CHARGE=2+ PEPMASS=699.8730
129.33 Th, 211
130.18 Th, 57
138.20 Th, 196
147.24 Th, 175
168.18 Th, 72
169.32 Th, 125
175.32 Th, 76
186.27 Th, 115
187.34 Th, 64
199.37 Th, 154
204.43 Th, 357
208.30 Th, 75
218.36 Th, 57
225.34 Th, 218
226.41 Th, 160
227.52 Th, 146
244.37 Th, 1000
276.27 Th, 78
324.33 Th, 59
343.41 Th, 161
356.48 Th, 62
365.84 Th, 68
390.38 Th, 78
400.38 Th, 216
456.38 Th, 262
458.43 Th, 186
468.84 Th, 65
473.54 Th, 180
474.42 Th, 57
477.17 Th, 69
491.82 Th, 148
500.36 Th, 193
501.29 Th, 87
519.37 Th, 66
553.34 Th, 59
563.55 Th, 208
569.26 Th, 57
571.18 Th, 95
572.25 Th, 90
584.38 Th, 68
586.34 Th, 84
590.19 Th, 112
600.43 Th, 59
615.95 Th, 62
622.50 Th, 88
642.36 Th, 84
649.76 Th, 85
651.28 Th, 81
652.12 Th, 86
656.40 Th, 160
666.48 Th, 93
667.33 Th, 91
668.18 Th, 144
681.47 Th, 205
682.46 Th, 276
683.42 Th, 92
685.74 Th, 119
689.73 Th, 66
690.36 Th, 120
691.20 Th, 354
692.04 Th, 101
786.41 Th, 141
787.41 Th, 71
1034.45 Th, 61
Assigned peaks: a1 or y1-H2O = 129.33, y1 = 147.24, y2-H2O = 186.27, y2 = 204.43, b2 = 244.37, b3-NH3 = 324.33, y4 = 400.38, b5-H2O = 553.34, b5 = 571.18, prec-H2O^2 = 691.20
ID: RSPTENVNTPVGK (near certain, 99%)
PTMs: none; Chemical formula: C58H99N19O21; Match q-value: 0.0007; Protein's organism: Mus musculus; Order not shown by the fragments: R1-S2, P3-E5, N6-T9, P10-V11

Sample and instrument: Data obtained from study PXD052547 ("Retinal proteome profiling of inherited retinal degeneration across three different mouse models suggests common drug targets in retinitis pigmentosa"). Sample origin: Mus musculus. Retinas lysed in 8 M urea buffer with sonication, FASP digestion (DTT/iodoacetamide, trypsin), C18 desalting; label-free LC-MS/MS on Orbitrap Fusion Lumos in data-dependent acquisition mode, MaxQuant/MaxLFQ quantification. Sample conditions: material: retina; genotype: RhoP23H/WT heterozygous; health: retinitis pigmentosa model (autosomal dominant). The digest was prepared with trypsin. Tandem mass spectra were obtained on Orbitrap Fusion Lumos by means of HCD fragmentation. Low-resolution MS/MS; allow 0.5 m/z on fragment masses.